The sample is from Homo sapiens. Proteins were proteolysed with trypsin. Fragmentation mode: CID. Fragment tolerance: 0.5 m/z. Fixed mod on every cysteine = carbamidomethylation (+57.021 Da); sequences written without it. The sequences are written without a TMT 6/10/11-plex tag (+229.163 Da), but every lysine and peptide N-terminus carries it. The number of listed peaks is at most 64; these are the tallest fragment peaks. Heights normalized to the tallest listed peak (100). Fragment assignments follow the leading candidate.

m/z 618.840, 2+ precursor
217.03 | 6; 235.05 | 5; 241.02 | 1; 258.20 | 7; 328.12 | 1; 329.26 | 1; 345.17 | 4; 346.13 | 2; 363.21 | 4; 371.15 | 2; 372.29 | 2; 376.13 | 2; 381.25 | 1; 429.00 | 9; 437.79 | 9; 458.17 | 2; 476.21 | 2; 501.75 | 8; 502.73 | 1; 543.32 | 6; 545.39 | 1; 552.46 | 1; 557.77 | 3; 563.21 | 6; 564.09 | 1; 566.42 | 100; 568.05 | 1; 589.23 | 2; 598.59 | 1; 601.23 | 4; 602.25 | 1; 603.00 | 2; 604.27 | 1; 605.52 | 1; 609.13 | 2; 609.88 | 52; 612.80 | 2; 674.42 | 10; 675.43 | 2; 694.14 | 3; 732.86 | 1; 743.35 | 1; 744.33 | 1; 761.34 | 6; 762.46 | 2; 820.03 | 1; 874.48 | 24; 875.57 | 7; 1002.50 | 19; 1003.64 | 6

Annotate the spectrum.
609.88 precursor-H2O++, 874.48 b6+, 1002.50 b7+, 674.42 b4+, 875.57 b6+ M+1, 1003.64 b7+ M+1, 761.34 b5+, 563.21 y5+, 217.03 y2-H2O+, 543.32 b3+, 235.05 y2+, 363.21 y3+, 345.17 y3-H2O+, 694.14 y6+, 675.43 b4+ M+1, 762.46 b5+ M+1, 564.09 y5+ M+1

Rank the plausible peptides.
LTVMSLQES (near certain)